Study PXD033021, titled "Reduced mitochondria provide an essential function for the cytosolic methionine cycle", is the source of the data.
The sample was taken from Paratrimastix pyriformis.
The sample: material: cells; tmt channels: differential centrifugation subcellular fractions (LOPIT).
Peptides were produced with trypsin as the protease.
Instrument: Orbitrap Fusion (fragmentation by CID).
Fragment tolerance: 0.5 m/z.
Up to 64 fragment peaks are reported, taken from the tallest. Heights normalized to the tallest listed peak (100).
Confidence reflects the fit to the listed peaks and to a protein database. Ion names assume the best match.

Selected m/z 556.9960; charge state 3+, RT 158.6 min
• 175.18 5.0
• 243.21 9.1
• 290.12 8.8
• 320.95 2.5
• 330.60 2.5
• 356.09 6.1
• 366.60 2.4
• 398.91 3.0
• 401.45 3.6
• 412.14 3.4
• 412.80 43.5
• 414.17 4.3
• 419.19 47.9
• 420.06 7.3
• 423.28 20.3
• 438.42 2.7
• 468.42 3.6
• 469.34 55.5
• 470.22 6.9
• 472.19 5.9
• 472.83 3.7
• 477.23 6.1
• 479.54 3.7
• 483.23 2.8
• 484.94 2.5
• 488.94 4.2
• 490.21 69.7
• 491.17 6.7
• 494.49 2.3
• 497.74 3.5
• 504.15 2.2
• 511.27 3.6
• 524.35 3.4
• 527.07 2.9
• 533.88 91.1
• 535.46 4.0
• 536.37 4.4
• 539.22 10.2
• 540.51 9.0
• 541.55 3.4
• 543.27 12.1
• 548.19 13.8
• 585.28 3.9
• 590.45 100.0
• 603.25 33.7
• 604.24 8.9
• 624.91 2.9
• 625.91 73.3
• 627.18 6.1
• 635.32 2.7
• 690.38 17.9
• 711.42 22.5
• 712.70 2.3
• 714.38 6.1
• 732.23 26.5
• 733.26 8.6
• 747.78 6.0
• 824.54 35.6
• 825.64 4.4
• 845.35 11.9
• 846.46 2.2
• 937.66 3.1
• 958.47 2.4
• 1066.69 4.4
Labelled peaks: 175.18: y1, 290.12: y2, 419.19: y3, 490.21: y4, 603.25: y5, 732.23: y6, 366.60: y6 2+, 845.35: y7, 423.28: y7 2+, 958.47: y8, 543.27: b3, 711.42: b5, 824.54: b6, 412.80: b6 2+, 937.66: b7, 469.34: b7 2+, 1066.69: b8, 533.88: b8 2+, 590.45: b9 2+, 625.91: b10 2+, 690.38: b11 2+, 472.19: y4-H2O, 585.28: y5-H2O, 420.06: y3 13C, 491.17: y4 13C, 604.24: y5 13C, 733.26: y6 13C, 825.64: b6 13C, 846.46: y7 13C
First choice: (+229.16)-SLLPAIIELAEDR
Confidence in the match: very strong, 99%
Precursor mass error: +0.1 ppm
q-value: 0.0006
Source protein: Serine/threonine-protein phosphatase 2A 65 kDa regulatory subunit A beta (PAPYR_3835, A0ABQ8ULQ0)
Protein positions: 409-421
Taxon: Paratrimastix pyriformis
Neutral mass: 1667.966 Da
Peptide ends: one end was not made by the enzyme